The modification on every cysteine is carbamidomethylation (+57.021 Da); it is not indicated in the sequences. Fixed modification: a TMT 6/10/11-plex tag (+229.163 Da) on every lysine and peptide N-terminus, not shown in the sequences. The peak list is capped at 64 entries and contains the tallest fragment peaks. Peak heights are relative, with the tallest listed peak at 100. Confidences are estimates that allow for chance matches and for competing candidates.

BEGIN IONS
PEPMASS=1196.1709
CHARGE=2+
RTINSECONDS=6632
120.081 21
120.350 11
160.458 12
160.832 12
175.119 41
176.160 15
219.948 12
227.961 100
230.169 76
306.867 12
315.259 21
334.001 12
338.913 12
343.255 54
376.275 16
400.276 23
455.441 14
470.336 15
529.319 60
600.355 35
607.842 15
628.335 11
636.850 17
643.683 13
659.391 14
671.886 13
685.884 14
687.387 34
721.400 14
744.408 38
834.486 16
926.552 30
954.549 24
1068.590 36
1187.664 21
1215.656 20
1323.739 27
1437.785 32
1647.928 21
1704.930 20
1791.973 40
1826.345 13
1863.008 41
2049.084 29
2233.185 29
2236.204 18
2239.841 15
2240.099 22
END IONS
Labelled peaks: 175.12 -> y1; 721.40 -> y6; 834.49 -> y7; 1323.74 -> y11; 1437.79 -> y12; 1647.93 -> y14; 1704.93 -> y15; 1791.97 -> y16; 1863.01 -> y17; 2049.08 -> y19; 343.26 -> b1; 400.28 -> b2; 529.32 -> b3; 600.36 -> b4; 687.39 -> b5; 744.41 -> b6; 954.55 -> b8; 1068.59 -> b9; 1215.66 -> b10; 315.26 -> a1; 659.39 -> a5; 926.55 -> a8; 1187.66 -> a10; 120.08 -> imm(F); 230.17 -> whole tag
Likeliest peptide: LGEASGPINFTQLLTLFANR (prob. 99%)
PTMs: only the fixed ones | Formula: C106[13C]4H176N27[15N]O31 | Monoisotopic mass: 2390.3161 Da | Explained intensity: 65% | Cleavages seen: 12 of 19 | Precursor neutral mass: 2390.327 Da | Peptide ends: one end was not made by the enzyme | Residues the ladder does not order: P7-I8, T11-L13, T15-N19

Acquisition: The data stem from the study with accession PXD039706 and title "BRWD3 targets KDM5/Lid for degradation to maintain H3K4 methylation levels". The origin of the sample is Drosophila melanogaster. The sample: material: embryos; time: 18-24 h after egg laying; extract: anti-HA immunoprecipitation; mixed conditions: BRWD3-HA IP and Oregon-R control IP, 3 replicates each. Enzyme: trypsin. Instrument = Orbitrap Fusion; fragmentation = HCD.